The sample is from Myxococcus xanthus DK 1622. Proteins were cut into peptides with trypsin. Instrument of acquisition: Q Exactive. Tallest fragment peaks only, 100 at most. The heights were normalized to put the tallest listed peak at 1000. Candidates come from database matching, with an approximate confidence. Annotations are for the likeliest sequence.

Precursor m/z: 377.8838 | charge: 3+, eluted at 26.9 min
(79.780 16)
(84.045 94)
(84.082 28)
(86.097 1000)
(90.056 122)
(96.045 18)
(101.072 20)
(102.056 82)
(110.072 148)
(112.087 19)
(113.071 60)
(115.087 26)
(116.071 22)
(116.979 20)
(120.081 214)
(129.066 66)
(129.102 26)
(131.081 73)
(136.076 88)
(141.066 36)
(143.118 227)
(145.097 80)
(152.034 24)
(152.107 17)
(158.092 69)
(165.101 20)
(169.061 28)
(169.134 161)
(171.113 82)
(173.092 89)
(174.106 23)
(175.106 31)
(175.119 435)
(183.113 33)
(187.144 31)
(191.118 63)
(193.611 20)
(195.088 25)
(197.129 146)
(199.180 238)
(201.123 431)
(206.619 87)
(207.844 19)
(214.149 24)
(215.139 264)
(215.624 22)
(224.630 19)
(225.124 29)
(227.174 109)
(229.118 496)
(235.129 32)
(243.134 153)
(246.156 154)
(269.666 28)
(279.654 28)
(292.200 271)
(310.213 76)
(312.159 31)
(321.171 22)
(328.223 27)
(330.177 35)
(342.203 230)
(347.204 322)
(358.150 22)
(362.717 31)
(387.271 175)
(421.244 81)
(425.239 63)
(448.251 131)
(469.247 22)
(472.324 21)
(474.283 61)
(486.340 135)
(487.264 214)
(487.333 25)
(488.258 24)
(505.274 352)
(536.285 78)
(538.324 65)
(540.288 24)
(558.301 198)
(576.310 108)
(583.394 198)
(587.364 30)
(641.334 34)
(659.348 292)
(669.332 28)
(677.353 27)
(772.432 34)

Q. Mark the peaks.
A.
immonium L/I: 86.10
b2: 229.12
y1: 175.12
a2: 201.12
y5: 505.27
y3: 347.20
y7-H2O: 659.35
LT internal: 215.14
LL-CO internal: 199.18
b3: 342.20
y5-H2O: 487.26
y6-H2O: 558.30
y2: 246.16
EL internal: 243.13
LT-H2O internal: 197.13
y4: 448.25
LL internal: 227.17
y6: 576.31
immonium E-H2O: 84.05
TA internal: 173.09
immonium E: 102.06
TA-CO internal: 145.10
LLT-H2O internal: 310.21
y1-NH3: 158.09
AG internal: 129.07
b5-H2O: 538.32
y3-NH3: 330.18
y8-H2O: 772.43
LT-CO internal: 187.14
EL-H2O internal: 225.12
y6-H2O++: 279.65
LLT internal: 328.22
y7: 677.35
y3++: 174.11
y4-H2O++: 215.62
AG-CO internal: 101.07
y3-H2O++: 165.10
y4++: 224.63
immonium R-NH3: 112.09

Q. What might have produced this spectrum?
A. VELLTAGTTAR (confidence 99%)

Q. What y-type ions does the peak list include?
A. y1, y2, y3, y4, y5, y6 and y7.